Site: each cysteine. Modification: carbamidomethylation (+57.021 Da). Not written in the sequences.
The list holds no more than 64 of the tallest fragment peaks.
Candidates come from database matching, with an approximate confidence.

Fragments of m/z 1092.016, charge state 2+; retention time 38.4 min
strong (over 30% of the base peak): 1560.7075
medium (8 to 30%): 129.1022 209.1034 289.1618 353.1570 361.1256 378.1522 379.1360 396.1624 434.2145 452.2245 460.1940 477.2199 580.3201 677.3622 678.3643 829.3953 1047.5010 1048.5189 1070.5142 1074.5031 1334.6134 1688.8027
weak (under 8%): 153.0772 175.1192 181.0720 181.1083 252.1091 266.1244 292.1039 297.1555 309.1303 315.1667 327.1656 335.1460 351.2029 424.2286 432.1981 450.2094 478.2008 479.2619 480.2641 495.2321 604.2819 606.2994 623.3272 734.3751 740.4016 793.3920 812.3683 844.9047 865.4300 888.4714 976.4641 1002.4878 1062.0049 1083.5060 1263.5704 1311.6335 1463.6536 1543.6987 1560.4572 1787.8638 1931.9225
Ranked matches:
  (carb)-HAGSVKPEASEAFPGAWENR - 99%
Theoretical neutral mass: 2182.0192 Da; Backbone bonds with an ion: 15 of 19; Source protein: Apolipoprotein B receptor (APOBR, Q0VD83); Protein positions: 608-627; Residues whose order the peaks leave open: S10-E11, P14-A16, W17-E18
Interpreted peaks: {"175.1192": "y1+", "289.1618": "y2+", "604.2819": "y4+", "829.3953": "y7+", "976.4641": "y8+", "1047.5010": "y9+", "1263.5704": "y11+", "1334.6134": "y12+", "1463.6536": "y13+", "1560.7075": "y14+", "1688.8027": "y15+", "844.9047": "y15++", "1787.8638": "y16+", "1931.9225": "y18+", "181.0720": "b1+", "252.1091": "b2+", "309.1303": "b3+", "396.1624": "b4+", "495.2321": "b5+", "623.3272": "b6+", "812.3683": "y7-NH3+", "378.1522": "b4-H2O+", "477.2199": "b5-H2O+", "606.2994": "b6-NH3+", "153.0772": "a1+", "1083.5060": "precursor-NH3++", "315.1667": "int. AGSV"}

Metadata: The sample originates from Homo sapiens. Sample conditions: clinical group: histologically normal; time: adult; material: monocytes; extract: basic reversed-phase peptide fractionation; method: basic reversed-phase fractionation, LTQ Orbitrap Elite; fraction: 17. Protease for the digest: trypsin. Fragmentation was done with HCD.